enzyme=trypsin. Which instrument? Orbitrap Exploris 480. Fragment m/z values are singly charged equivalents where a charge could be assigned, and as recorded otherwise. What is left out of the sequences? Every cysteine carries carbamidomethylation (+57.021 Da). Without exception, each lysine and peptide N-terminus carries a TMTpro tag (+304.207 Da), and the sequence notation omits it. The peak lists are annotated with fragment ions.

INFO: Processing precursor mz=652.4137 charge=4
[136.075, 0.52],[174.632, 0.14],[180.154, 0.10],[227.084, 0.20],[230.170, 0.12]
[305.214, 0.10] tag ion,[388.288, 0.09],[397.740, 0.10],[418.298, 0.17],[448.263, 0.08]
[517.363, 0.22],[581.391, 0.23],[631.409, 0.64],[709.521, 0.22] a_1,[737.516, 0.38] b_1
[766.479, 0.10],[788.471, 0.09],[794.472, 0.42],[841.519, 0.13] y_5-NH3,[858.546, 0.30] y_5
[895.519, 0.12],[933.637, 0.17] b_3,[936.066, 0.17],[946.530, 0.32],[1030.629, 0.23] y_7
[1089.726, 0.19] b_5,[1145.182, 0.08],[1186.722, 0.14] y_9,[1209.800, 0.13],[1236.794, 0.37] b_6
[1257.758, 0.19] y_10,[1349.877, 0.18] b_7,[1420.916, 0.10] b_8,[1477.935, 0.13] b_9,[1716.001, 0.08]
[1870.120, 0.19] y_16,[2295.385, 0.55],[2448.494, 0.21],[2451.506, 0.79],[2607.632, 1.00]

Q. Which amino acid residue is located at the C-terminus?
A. Arginine, written R.

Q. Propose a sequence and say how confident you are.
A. KPVVGFIAGVTAPPGKR (near certain)

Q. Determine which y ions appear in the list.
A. y5, y7, y9, y10 and y16.